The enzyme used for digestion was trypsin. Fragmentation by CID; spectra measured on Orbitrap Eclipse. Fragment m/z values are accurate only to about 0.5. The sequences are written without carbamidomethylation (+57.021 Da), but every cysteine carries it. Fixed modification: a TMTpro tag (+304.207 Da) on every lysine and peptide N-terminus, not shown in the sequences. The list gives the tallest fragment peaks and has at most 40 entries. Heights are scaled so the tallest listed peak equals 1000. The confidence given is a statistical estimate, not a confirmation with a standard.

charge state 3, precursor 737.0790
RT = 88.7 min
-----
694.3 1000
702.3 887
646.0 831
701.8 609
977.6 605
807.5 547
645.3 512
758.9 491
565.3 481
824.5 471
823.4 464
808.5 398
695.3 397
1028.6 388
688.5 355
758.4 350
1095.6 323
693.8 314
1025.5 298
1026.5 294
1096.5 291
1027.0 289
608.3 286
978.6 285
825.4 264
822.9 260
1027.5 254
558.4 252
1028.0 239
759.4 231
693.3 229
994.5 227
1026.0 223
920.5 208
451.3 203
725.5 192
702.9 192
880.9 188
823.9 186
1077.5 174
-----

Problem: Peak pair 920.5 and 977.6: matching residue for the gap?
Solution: The observed gap, 57.1, agrees with the residue mass of glycine (G), 57.0.

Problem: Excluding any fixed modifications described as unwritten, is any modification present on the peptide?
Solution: No.

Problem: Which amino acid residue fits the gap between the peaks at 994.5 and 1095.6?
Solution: The gap equals 101.1 and corresponds to threonine (T), which has a residue mass of 101.0.

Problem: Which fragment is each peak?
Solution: 451.3 y1, 565.3 y2, 694.3 y3, 807.5 y4, 920.5 y5, 977.6 y6, 693.8 y10 2+, 824.5 b4, 994.5 b6, 1095.6 b7, 645.3 b9 2+, 702.3 b10 2+, 758.9 b11 2+, 823.4 b12 2+, 1077.5 b7-H2O, 608.3 y8 2+ or b8-H2O 2+, 695.3 y3 isotope, 825.4 b4 isotope, 978.6 y6 isotope

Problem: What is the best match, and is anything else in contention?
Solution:
1. AFWDVATHGLIENK, 99%

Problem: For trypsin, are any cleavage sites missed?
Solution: No site was missed.

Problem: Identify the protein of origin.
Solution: Phosphoserine aminotransferase (serC, A0A291QAX7), residues 81 to 94.